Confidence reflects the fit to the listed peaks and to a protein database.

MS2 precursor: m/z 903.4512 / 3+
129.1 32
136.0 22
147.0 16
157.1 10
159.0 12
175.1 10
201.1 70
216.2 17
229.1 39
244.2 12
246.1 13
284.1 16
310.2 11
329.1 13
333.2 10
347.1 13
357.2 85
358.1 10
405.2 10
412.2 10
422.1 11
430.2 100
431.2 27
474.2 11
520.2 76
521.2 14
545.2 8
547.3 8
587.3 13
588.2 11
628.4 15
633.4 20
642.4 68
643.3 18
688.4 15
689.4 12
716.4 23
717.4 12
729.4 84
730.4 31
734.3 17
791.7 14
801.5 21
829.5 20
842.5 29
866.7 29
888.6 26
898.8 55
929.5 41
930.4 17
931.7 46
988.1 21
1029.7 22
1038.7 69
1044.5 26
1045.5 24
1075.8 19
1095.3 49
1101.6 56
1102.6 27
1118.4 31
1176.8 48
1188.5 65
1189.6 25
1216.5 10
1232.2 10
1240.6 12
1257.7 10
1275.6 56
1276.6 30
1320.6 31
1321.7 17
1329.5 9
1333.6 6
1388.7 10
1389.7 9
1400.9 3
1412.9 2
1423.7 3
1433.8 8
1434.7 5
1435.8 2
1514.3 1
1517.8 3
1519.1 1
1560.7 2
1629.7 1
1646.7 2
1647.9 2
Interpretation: DLQYITISKEELSSGDSLSPDPWK
Match confidence: 99%
Molecular formula: C120H186N28O43
Monoisotopic mass: 2707.3229 Da
Mass error: +3.3 ppm
Bond coverage: 21 of 23
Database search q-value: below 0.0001
Protein's organism: Mus musculus
Order taken from the database: D1-L2, S8-K9
Fragment matches:
y1 +K	147.0
y2 +W	333.2
y3 +P	430.2
y4 +D	545.2
y5 +P	642.4
y6 +S	729.4
y7 +L	842.5
y8 +S	929.5
y9 +D	1044.5
y10 +G	1101.6
y11 +S	1188.5
y12 +S	1275.6
y13 +L	1388.7
y14 +E	1517.8
y15 +E	1646.7
y17(2+) +SK	931.7
y18(2+) +I	988.1
y19(2+) +T	1038.7
y20(2+) +I	1095.3
y21(2+) +Y	1176.8
y22(2+) +Q	1240.6
b2 +DL	229.1
b3 +Q	357.2
b4 +Y	520.2
b5 +I	633.4
b6 +T	734.3
b11	1320.6
b12 +L	1433.8
y1-18	129.1
y3-18	412.2
y19-18(2+)	1029.7
b6-18	716.4
b7-18	829.5
a2	201.1
a3	329.1
immonium Y	136.0
immonium W	159.0
b3 isotope	358.1
y3 isotope	431.2
b4 isotope	521.2
y5 isotope	643.3
y6 isotope	730.4
y8 isotope	930.4
y10 isotope	1102.6
y11 isotope	1189.6
y12 isotope	1276.6
b11 isotope	1321.7
y13 isotope	1389.7
b12 isotope	1434.7

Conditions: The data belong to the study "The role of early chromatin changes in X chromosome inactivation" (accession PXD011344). The biological source of the sample is Mus musculus. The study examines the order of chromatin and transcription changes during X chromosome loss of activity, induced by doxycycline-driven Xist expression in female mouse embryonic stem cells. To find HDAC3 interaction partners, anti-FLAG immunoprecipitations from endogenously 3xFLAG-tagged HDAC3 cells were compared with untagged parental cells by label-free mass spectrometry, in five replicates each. Conditions of this sample: strain: TX1072 female embryonic stem cell line or derived clone; material: embryonic stem cell nuclear extract; extract: anti-FLAG immunoprecipitation, on-bead digest. Digest: trypsin. Tandem mass spectra were obtained on Orbitrap Fusion by means of HCD fragmentation. Expect fragment mass errors of up to 0.5 m/z.